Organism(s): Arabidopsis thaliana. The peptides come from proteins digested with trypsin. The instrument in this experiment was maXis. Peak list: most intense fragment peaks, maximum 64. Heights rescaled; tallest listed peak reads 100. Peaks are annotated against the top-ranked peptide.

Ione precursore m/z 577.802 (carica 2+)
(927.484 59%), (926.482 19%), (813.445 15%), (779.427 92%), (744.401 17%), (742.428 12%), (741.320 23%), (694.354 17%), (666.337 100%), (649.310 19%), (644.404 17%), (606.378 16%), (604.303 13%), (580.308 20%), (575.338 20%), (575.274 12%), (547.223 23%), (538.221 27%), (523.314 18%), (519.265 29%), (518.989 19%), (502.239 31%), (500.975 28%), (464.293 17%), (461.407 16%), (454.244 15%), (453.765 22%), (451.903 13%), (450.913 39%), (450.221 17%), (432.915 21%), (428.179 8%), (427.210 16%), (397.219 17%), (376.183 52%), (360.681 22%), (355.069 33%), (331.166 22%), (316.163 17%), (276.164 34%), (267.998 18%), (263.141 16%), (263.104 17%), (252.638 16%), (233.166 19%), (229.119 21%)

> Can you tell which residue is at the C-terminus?
The residue is arginine (R).

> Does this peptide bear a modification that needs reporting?
No, none.

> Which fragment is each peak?
276.164 y2 +TR | 519.265 y4 +WG | 666.337 y5 +F | 779.427 y6 +L | 926.482 y7 +F | 229.119 b2 +DL | 376.183 b3 +F | 316.163 y3-NH3 | 502.239 y4-NH3 | 649.310 y5-NH3

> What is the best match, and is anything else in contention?
DLFLFWGTR
How sure: confident

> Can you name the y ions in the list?
y2, y4, y5, y6 and y7.

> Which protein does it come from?
Transducin family protein / WD-40 repeat family protein (At2g46560, F4IJ68), residues 320 to 328; number of other genes with the same peptide: 5.

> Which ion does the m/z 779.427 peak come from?
m/z 779.427 is y6: the last 6 residues (LFWGTR), charge 1+.

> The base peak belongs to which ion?
m/z 666.337, ion y5, the last 5 residues (FWGTR), charge 1+.